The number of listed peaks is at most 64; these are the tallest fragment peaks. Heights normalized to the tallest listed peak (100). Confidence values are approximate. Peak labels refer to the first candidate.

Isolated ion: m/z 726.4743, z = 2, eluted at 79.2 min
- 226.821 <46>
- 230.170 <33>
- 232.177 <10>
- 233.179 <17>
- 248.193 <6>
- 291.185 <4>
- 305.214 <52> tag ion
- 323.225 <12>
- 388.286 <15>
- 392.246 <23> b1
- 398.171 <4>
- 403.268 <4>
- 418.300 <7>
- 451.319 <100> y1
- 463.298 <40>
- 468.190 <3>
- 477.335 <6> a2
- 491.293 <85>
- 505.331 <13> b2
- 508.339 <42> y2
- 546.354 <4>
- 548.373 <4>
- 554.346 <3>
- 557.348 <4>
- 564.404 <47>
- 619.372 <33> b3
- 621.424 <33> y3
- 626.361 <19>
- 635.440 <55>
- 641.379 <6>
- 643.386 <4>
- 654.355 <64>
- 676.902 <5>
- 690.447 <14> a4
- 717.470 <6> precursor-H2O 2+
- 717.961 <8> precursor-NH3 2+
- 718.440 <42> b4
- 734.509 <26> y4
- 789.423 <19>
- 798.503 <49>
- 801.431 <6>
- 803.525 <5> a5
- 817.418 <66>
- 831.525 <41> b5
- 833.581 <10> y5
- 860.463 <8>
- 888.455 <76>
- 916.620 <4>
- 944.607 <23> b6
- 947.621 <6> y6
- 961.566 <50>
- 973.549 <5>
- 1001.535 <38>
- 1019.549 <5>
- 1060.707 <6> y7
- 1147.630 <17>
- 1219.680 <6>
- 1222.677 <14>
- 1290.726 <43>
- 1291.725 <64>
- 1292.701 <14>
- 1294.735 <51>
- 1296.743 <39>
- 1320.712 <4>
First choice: [+304.2071]-SLNVLLGK[+304.2071] (confidence 99%)
Modified residues: a TMTpro tag on the N-terminus and a TMTpro tag on K8; Matched intensity: 31%; Cleavages seen: 7 of 7; Protein match: Probable O-linked GlcNAc transferase (Bd3840, Q6MGT2); Position in protein: 194-201; Species: Bdellovibrio bacteriovorus

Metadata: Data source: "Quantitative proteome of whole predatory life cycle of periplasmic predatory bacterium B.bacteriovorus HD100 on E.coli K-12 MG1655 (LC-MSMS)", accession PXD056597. The sample material stems from Bdellovibrio bacteriovorus HD100. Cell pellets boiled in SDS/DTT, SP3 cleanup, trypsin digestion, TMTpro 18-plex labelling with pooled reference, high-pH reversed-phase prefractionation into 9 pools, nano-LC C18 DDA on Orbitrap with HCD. The digest was prepared with trypsin. The instrument used was Orbitrap Fusion Lumos.